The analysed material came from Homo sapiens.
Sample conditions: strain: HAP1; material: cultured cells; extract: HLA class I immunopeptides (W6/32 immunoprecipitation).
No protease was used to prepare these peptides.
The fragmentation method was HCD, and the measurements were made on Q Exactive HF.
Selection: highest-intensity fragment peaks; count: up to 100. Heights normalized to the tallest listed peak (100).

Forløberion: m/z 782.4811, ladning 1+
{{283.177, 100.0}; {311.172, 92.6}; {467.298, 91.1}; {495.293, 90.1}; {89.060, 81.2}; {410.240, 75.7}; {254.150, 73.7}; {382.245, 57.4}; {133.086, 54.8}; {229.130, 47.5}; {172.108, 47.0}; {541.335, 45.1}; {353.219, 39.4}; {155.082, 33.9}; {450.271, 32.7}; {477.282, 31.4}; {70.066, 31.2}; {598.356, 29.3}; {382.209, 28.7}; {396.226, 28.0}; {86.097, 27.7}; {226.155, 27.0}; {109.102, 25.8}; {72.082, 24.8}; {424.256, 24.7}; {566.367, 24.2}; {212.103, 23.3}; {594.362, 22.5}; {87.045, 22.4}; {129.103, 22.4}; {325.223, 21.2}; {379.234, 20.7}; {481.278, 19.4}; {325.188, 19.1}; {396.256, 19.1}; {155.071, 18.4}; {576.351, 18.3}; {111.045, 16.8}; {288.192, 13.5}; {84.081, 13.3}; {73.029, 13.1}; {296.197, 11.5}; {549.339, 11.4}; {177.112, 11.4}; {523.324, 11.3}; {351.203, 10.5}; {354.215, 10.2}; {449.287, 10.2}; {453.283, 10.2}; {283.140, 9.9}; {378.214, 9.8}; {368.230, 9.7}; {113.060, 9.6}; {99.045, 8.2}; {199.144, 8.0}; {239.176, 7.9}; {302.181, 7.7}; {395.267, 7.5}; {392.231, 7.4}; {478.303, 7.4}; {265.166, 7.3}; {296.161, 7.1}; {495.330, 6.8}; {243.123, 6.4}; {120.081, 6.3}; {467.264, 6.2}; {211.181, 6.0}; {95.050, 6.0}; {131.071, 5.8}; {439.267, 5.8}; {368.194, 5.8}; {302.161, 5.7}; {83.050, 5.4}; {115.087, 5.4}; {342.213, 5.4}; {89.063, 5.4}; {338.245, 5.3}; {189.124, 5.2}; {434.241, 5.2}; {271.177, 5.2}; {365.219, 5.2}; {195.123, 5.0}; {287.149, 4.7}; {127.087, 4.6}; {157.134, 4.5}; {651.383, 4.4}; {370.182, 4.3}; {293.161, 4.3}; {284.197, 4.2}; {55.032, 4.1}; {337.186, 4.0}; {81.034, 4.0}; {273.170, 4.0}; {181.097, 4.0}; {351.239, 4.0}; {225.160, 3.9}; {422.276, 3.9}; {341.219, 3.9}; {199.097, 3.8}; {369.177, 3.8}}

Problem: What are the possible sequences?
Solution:
1. ALGPGVVGI, 99%

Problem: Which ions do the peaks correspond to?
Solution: y2 +GI = 189.124, y3 +V = 288.192, y6 +PGV = 541.335, y7 +G = 598.356, b5 = 396.226, b6 +V = 495.293, b7 +V = 594.362, b8 +G = 651.383, b5-H2O = 378.214, b6-H2O = 477.282, b7-H2O = 576.351, a2 = 157.134, a5 = 368.230, a6 = 467.298, a7 = 566.367, P immonium = 70.066, V immonium = 72.082, L/I immonium = 86.097

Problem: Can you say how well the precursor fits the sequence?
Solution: The error is +5.2 ppm, given a calculated m/z of 782.4771.

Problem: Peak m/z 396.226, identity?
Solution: The ion b5 accounts for m/z 396.226: the first 5 residues (ALGPG), charge 1+.

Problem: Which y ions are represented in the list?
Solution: y2, y3, y6 and y7.